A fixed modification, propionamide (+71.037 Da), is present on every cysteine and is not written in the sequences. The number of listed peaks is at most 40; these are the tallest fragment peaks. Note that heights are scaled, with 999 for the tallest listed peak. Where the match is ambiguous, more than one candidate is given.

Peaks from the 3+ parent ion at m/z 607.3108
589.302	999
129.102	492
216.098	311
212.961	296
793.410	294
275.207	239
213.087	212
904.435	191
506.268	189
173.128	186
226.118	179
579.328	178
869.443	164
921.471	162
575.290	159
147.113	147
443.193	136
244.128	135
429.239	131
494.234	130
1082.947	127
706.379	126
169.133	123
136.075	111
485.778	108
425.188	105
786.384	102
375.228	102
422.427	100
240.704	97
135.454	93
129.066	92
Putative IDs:
  ISQAQSGNIQSTVMLDK, probability 90%
Formula: C75H130N22O28S; Theoretical neutral mass: 1818.9146 Da; Precursor error: -2.2 ppm; Intensity explained: 34%; Backbone bonds with an ion: 7 of 16; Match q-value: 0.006; Source protein: Signal transducer and activator of transcription (STAT1, A0A3Q1ME65); Species: Bos taurus; Precursor neutral mass: 1818.911 Da; Residues whose order the peaks leave open: I1-N8, T12-V13, L15-D16
Fragment ions: y1-H2O = 129.102 | y1 = 147.113 | a2 = 173.128 | y2-H2O = 244.128 | y3 = 375.228 | y4 = 506.268 | y6 = 706.379 | b8 = 786.384 | y7 = 793.410 | y8-NH3 = 904.435 | y8 = 921.471

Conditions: Species of origin: Bos taurus. Experimental condition: strain: German Holstein; material: kidney cortex and medulla; medium: total mixed ration, 15% crude protein. Digestion enzyme: trypsin. What were the spectra measured on? Q Exactive HF.